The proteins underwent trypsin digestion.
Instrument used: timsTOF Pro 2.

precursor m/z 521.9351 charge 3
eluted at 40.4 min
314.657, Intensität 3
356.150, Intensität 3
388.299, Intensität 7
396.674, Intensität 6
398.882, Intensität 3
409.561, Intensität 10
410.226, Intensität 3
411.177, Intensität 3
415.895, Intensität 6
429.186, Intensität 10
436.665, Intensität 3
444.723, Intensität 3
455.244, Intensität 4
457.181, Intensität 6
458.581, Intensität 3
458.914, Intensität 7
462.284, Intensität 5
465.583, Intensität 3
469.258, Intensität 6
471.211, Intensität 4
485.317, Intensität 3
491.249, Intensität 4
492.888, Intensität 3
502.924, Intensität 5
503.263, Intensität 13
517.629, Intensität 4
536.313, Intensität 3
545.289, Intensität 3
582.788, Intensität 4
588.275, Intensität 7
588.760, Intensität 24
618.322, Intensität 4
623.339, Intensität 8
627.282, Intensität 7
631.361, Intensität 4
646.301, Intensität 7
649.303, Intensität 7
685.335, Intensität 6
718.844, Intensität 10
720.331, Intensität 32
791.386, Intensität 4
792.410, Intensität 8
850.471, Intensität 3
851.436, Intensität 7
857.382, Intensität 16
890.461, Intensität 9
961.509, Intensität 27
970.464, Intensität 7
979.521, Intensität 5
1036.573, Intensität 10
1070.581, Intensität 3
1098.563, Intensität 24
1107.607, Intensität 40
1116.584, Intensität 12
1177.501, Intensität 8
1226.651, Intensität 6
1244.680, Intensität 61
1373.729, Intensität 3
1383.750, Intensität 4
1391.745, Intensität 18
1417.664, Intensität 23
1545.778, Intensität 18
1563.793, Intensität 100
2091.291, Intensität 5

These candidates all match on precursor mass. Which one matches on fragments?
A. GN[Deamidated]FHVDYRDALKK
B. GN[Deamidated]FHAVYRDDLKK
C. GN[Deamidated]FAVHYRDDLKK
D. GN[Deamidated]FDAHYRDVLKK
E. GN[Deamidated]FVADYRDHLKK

B; GN[Deamidated]FHAVYRDDLKK. Matched b and y ions per candidate: 7 for A, 10 for B, 7 for C, 5 for D and 5 for E.

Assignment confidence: 90%
Fragment ions: y3 at 388.299, a4 at 429.186, b4 at 457.181, y7 2+ at 469.258, y4-H2O at 485.317, y12 3+ at 502.924, b10 2+ at 588.760, b6 at 627.282, y8 at 1036.573, y9 at 1107.607, y10-H2O at 1226.651, y10 at 1244.680, y11-H2O at 1373.729, y11 at 1391.745, b12 at 1417.664, precursor at 1563.793